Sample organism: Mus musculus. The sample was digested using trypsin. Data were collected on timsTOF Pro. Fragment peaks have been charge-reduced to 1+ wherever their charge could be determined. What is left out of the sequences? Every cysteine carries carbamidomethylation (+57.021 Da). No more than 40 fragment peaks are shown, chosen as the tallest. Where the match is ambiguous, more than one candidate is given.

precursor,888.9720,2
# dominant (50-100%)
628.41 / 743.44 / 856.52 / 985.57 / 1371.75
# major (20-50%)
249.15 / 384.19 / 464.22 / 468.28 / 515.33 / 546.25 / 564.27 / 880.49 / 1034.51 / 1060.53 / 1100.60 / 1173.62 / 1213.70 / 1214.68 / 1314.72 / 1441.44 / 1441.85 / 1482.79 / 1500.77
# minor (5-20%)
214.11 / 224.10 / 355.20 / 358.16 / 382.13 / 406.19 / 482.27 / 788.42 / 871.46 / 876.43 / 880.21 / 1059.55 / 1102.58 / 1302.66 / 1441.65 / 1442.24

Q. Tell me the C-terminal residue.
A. The residue is arginine (R).

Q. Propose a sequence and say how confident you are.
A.
  YLEGTLDEIDIINLR (99%)

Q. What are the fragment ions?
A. 856.52 (y7) | 743.44 (y6) | 1371.75 (y12) | 985.57 (y8) | 628.41 (y5) | 515.33 (y4) | 1100.60 (y9) | 1500.77 (y13) | 1482.79 (y13-H2O) | 1213.70 (y10) | 1314.72 (y11) | 546.25 (b5-H2O) | 564.27 (b5) | 1034.51 (b9) | 249.15 (a2) | 406.19 (b3)

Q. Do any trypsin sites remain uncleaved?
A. None.